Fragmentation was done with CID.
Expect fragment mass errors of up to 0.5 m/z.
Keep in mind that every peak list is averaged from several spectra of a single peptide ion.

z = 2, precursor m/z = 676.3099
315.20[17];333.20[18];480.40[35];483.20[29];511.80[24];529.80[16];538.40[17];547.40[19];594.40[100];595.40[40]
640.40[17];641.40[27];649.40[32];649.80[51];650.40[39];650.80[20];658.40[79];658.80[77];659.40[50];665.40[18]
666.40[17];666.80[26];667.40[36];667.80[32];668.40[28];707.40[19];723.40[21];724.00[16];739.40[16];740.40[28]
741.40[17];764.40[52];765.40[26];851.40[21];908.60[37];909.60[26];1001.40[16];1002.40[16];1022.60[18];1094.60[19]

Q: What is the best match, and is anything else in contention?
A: EEANGSGINFEGK (99%)

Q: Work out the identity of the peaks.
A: 594.40 y5 | 764.40 y7 | 595.40 y5 isotope | 908.60 y9 | 667.40 p-H2O++ | 480.40 y4 | 483.20 b5-H2O | 740.40 b8-H2O | 765.40 y7 isotope | 909.60 y9 isotope | 511.80 y10++ | 851.40 y8 | 547.40 y11++ | 707.40 y6 | 1022.60 y10 | 333.20 y3 | 315.20 y3-H2O | 1002.40 b10-NH3 | 1001.40 b10-H2O